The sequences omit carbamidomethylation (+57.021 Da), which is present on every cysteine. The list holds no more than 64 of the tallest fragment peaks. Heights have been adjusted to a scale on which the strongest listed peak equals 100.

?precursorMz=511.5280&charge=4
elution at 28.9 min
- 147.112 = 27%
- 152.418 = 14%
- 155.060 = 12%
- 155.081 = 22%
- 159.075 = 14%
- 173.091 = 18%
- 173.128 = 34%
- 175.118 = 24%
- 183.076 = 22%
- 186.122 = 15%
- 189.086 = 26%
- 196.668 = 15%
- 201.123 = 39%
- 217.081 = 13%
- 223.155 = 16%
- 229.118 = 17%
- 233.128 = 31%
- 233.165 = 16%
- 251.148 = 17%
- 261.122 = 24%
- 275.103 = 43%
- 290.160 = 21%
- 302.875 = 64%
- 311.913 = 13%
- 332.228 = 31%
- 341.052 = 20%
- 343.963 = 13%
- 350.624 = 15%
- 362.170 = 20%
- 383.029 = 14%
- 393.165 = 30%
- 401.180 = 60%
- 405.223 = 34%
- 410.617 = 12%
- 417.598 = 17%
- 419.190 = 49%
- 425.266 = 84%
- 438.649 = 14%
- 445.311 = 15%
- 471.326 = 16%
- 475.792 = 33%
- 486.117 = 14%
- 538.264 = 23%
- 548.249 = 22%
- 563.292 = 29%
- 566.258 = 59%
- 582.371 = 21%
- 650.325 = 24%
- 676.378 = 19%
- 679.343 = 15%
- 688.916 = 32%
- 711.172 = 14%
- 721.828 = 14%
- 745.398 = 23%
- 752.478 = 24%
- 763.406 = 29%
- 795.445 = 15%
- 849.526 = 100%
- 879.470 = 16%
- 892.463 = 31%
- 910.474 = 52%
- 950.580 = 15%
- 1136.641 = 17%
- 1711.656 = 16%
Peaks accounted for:
ion	m/z
y1	147.112
y3	332.228
y4	445.311
y5	582.371
y7	752.478
y8	849.526
y8 2+	425.266
y9	950.580
y9 2+	475.792
y11	1136.641
b2	261.122
b3	362.170
b4	419.190
b5	566.258
b6	679.343
b4-H2O	401.180
b5-H2O	548.249
a2	233.128
a5	538.264
internal-PGIH	405.223
Top hit: [+42.0106]-AFTGFIVEADTPGIHIGKK
Match probability: 90%
Modified residues: acetylation on the N-terminus; Molecular formula: C95H147N23O27; Monoisotopic mass: 2042.0837 Da; Precursor mass error: -0.4 ppm; Intensity explained: 42%; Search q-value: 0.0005; Organism: Mus musculus; Measured neutral mass: 2042.083 Da; Residues the ladder does not order: A1-F2, V7-E8, A9-D10, G13-I14, G17-K18

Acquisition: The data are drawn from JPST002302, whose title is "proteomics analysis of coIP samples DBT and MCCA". This one is from Mus musculus. The sample: genotype: wild type; treatment: anti-MCCA antibody pull-down. The protease used was trypsin. The mass spectrometer used was Q Exactive, with HCD as the fragmentation method.